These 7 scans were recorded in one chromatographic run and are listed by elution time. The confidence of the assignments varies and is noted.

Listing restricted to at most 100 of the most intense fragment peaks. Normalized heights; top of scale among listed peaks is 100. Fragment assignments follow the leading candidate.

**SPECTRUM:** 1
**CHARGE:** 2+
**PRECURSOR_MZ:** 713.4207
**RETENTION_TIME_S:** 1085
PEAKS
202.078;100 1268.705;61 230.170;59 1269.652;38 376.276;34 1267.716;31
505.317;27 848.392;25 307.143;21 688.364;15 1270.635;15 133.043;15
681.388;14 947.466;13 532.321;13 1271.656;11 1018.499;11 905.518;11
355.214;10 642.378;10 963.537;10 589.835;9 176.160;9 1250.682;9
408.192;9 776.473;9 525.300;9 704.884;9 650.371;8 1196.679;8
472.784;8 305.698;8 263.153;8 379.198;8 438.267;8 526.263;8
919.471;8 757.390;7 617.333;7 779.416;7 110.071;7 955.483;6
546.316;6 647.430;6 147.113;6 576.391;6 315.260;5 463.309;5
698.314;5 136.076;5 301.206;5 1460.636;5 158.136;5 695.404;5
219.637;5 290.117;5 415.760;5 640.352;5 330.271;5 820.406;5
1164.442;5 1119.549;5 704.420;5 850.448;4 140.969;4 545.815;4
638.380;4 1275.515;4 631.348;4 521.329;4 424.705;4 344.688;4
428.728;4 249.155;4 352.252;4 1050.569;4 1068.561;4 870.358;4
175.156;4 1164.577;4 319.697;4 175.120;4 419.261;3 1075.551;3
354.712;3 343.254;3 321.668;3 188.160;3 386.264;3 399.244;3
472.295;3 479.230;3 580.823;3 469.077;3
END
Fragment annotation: 376.276 = y1+ +K(tmt); 463.309 = y2+ +S; 576.391 = y3+ +L; 647.430 = y4+ +A; 776.473 = y5+ +E; 905.518 = y6+ +E; 521.329 = b2+ +K(tmt)Y; 650.371 = b3+ +E; 779.416 = b4+ +E; 850.448 = b5+ +A; 963.537 = b6+ +L; 1050.569 = b7+ +S; 330.271 = a1+; 704.420 = p-H2O++; 136.076 = Imm-Y; 230.170 = cleaved tag
ID: K(tmt)YEEALSK(tmt)
Confidence: 0.80
Could also be: (tmt)-KYEEALSK(tmt), probability 0.05
The doubt is over which residue is modified.

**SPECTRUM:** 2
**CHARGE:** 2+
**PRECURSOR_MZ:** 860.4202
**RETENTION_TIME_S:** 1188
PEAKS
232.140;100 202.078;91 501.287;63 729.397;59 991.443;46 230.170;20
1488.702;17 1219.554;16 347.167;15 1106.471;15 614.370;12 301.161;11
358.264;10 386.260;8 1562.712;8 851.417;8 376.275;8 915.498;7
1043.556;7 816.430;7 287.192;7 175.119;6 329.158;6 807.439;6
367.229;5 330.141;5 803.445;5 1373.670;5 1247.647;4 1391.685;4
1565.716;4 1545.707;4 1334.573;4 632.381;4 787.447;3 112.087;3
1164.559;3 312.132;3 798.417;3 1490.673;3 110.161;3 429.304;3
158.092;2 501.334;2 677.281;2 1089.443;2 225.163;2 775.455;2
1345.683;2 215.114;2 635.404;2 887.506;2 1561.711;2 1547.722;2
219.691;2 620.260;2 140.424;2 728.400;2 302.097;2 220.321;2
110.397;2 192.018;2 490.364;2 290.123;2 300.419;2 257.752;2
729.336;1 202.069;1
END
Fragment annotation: 175.119 = y1+ +R; 232.140 = y2+ +G; 347.167 = y3+ +N(deam); 620.260 = y6+ +SGE; 677.281 = y7+ +G; 991.443 = y10+ +SVQ; 1106.471 = y11+ +N(deam); 1219.554 = y12+ +I; 1334.573 = y13+ +D; 287.192 = b1+ +(tmt)-G; 386.260 = b2+ +V; 501.287 = b3+ +D; 614.370 = b4+ +I; 729.397 = b5+ +N(deam); 816.430 = b6+ +S; 915.498 = b7+ +V; 1043.556 = b8+ +Q; 1373.670 = b12+; 1488.702 = b13+ +N(deam); 158.092 = y1-NH3+; 215.114 = y2-NH3+; 329.158 = y3-H2O+; 330.141 = y3-NH3+; 1089.443 = y11-NH3+; 798.417 = b6-H2O+; 358.264 = a2+; 887.506 = a7+; 1345.683 = a12+; 851.417 = p-H2O++; 302.097 = internal GEN(deam); 112.087 = Imm-R-NH3; 230.170 = cleaved tag
ID: (tmt)-GVDIN(deam)SVQGSGEN(deam)GR
Confidence: 0.99
Could also be: none in contention

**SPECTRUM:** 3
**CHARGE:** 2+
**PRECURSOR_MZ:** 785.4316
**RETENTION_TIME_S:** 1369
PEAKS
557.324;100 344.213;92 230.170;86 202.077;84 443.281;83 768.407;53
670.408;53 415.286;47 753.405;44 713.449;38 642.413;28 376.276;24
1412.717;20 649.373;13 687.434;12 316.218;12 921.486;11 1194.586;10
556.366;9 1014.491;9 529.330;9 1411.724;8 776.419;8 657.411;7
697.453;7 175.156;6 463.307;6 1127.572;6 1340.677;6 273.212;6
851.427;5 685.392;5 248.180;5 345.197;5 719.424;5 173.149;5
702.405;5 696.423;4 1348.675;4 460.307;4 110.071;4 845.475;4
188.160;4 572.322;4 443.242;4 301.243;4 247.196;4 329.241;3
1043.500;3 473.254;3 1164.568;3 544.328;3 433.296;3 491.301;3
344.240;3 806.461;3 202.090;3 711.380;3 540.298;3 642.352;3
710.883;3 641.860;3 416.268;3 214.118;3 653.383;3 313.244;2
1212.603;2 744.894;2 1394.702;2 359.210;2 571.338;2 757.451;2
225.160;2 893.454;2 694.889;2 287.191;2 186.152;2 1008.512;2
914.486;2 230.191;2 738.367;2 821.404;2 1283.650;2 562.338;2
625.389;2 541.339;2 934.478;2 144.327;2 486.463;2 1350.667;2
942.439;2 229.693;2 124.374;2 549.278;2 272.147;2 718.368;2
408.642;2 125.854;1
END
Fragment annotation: 376.276 = y1+ +K(tmt); 491.301 = y2+ +D; 562.338 = y3+ +A; 649.373 = y4+ +S; 851.427 = y6+ +SD; 1014.491 = y7+ +Y; 1127.572 = y8+ +I; 1283.650 = y10+ +GV; 287.191 = b1+ +(tmt)-G; 344.213 = b2+ +G; 443.281 = b3+ +V; 556.366 = b4+ +I; 719.424 = b5+ +Y; 806.461 = b6+ +S; 921.486 = b7+ +D; 1008.512 = b8+ +S; 1194.586 = b10+ +AD; 544.328 = y3-H2O+; 316.218 = a2+; 415.286 = a3+; 776.419 = p-H2O++; 230.170 = cleaved tag
ID: (tmt)-GGVIYSDSADK(tmt)
Confidence: 0.99
Could also be: none in contention

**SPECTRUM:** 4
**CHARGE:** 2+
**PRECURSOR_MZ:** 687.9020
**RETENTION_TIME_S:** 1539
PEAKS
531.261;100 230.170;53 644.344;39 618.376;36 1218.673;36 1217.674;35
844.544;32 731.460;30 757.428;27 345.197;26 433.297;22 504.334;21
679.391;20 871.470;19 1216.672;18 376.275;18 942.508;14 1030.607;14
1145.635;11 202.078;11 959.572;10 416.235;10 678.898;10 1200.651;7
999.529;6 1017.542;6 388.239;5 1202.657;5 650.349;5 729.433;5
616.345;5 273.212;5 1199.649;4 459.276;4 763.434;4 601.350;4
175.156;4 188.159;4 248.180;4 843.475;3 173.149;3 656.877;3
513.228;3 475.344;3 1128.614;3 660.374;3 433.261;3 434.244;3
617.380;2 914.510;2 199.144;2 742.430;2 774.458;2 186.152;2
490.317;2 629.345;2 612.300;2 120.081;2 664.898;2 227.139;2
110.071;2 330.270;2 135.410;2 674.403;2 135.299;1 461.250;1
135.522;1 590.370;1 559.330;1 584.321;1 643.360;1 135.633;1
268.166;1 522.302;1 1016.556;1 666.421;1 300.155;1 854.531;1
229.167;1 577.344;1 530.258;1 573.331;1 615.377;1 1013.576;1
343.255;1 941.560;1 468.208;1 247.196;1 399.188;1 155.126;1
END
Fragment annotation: 376.275 = y1+ +K(tmt); 433.297 = y2+ +G; 504.334 = y3+ +A; 618.376 = y4+ +N; 731.460 = y5+ +L; 1030.607 = y8+ +LEG; 345.197 = b1+ +(tmt)-D; 644.344 = b4+ +LEG; 757.428 = b5+ +L; 871.470 = b6+ +N; 942.508 = b7+ +A; 999.529 = b8+ +G; 601.350 = y4-NH3+; 1013.576 = y8-NH3+; 559.330 = a3+; 616.345 = a4+; 729.433 = a5+; 843.475 = a6+; 914.510 = a7+; 678.898 = p-H2O++; 679.391 = p-NH3++; 300.155 = internal LEG; 230.170 = cleaved tag
ID: (tmt)-DLEGLNAGK(tmt)
Confidence: 0.98
Could also be: none in contention

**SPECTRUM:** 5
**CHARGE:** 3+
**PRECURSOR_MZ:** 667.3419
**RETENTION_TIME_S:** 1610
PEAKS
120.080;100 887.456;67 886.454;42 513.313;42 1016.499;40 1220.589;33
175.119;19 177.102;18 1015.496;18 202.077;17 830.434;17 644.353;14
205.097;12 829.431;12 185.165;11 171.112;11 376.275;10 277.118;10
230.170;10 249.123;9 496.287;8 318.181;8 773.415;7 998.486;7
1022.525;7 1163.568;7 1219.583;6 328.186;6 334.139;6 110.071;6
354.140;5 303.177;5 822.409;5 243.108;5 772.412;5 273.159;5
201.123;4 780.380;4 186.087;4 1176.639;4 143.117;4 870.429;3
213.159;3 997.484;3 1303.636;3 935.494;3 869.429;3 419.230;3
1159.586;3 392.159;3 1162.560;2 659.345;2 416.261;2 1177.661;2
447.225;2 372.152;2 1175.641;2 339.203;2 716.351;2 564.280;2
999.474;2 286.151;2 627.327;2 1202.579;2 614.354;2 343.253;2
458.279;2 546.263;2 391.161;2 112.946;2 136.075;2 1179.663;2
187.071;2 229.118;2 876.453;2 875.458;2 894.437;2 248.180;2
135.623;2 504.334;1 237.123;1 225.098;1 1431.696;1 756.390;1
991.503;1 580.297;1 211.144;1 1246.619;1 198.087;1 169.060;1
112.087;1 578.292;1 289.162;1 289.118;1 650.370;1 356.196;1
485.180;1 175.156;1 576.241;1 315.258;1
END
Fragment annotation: 175.119 = y1+ +R; 546.263 = y4+ +QNE; 659.345 = y5+ +L; 822.409 = y6+ +Y; 935.494 = y7+ +L; 1022.525 = y8+ +S; 1159.586 = y9+ +H; 580.297 = y9++; 1246.619 = y10+ +S; 1303.636 = y11+ +G; 1431.696 = y13+ +GA; 716.351 = y13++; 780.380 = y15++ +GA; 894.437 = y17++ +DI; 213.159 = b2+ +VL; 328.186 = b3+ +D; 286.151 = y2-H2O+; 185.165 = a2+; 110.071 = Imm-H; 112.087 = Imm-R-NH3; 136.075 = Imm-Y
ID: VLDIGAGAGSHSLYLQNER
Confidence: 0.90
Could also be: none in contention

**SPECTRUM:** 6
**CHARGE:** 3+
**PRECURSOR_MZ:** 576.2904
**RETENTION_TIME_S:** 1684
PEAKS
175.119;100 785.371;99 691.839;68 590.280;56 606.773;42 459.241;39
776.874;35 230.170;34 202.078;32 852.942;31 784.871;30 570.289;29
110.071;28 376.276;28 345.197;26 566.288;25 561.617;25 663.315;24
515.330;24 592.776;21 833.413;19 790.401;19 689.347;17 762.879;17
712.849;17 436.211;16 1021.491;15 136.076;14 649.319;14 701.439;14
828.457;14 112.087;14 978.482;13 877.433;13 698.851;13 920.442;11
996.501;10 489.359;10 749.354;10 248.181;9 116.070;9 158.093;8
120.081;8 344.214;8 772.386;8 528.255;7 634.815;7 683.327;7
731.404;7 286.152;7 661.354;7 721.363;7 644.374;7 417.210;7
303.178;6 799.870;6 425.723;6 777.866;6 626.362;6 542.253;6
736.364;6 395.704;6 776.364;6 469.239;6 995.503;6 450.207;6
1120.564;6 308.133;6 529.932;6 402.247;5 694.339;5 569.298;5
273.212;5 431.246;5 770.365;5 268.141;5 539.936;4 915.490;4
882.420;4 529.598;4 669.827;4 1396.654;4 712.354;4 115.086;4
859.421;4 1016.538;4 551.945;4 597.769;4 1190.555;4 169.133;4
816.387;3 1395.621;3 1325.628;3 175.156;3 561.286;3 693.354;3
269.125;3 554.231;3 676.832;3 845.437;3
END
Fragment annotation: no ion series assigned
ID: no peptide assigned

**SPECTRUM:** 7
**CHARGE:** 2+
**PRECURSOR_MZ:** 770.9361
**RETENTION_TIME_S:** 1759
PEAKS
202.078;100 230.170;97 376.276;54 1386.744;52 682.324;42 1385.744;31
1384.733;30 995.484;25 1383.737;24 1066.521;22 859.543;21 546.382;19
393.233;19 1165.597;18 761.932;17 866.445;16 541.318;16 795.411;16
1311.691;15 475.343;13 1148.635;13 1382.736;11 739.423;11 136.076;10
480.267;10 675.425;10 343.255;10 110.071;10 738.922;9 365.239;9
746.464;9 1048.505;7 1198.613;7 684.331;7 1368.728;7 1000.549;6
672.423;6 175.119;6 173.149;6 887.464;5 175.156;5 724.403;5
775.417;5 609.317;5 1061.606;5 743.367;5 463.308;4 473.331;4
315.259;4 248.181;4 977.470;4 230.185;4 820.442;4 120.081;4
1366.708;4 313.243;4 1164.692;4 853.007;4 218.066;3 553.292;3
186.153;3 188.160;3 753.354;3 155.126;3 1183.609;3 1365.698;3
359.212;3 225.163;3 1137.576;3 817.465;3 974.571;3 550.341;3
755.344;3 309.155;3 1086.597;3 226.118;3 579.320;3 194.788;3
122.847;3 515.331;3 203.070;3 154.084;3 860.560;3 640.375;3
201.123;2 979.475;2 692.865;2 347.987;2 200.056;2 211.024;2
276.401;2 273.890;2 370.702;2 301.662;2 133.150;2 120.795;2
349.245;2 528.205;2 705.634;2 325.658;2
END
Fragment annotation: 376.276 = y1+ +K(tmt); 475.343 = y2+ +V; 546.382 = y3+ +A; 675.425 = y4+ +E; 746.464 = y5+ +A; 859.543 = y6+ +L; 974.571 = y7+ +D; 1061.606 = y8+ +S; 1148.635 = y9+ +S; 393.233 = b1+ +(tmt)-Y; 480.267 = b2+ +S; 682.324 = b4+ +SD; 795.411 = b5+ +L; 866.445 = b6+ +A; 995.484 = b7+ +E; 1066.521 = b8+ +A; 1165.597 = b9+ +V; 977.470 = b7-H2O+; 1048.505 = b8-H2O+; 365.239 = a1+; 761.932 = p-H2O++; 136.076 = Imm-Y; 230.170 = cleaved tag
ID: (tmt)-YSSDLAEAVK(tmt)
Confidence: 0.99
Could also be: none in contention

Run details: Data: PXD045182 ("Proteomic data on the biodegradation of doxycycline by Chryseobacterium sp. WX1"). The sample comes from Chryseobacterium sp. P567. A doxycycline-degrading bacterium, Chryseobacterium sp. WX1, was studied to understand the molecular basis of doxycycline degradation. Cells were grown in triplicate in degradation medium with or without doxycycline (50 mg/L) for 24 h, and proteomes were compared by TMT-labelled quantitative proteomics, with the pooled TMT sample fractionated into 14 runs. Proteins were digested with trypsin. Instrument = Orbitrap Exploris 480; fragmentation = HCD.